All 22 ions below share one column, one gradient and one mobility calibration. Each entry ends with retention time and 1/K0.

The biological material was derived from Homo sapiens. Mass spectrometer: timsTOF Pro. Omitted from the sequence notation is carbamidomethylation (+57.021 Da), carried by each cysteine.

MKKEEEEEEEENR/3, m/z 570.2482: 4.8 min, 1/K0 0.813
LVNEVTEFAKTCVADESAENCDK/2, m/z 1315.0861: 58.7 min, 1/K0 1.332
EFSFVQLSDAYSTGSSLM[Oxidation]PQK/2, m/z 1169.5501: 79.8 min, 1/K0 1.318
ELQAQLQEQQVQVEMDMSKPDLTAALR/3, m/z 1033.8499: 78.3 min, 1/K0 1.115
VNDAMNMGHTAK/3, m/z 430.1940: 19.0 min, 1/K0 0.778
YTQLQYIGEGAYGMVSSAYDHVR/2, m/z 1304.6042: 82.3 min, 1/K0 1.353
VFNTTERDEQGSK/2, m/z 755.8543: 16.8 min, 1/K0 1.029
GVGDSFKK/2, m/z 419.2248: 13.2 min, 1/K0 0.781
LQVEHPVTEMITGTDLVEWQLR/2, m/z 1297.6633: 86.6 min, 1/K0 1.338
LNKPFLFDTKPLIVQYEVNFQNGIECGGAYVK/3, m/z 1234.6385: 91.6 min, 1/K0 1.159
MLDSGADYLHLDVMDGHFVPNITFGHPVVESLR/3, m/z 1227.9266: 93.5 min, 1/K0 1.257
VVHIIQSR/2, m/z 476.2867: 20.7 min, 1/K0 0.854
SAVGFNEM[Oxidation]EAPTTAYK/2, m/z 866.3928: 43.9 min, 1/K0 1.077
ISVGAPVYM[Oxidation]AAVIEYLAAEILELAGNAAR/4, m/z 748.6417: 111.8 min, 1/K0 0.977
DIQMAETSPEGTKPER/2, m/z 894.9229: 32.5 min, 1/K0 1.132
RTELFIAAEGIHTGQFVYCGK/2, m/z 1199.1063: 63.6 min, 1/K0 1.351
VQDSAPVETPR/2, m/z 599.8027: 27.6 min, 1/K0 0.920
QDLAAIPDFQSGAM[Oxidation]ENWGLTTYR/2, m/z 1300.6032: 84.8 min, 1/K0 1.336
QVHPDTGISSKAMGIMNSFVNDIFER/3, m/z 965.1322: 98.0 min, 1/K0 1.050
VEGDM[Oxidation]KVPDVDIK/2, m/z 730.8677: 38.0 min, 1/K0 1.024
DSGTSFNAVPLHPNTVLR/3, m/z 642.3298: 60.9 min, 1/K0 0.920
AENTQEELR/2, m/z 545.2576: 16.9 min, 1/K0 0.886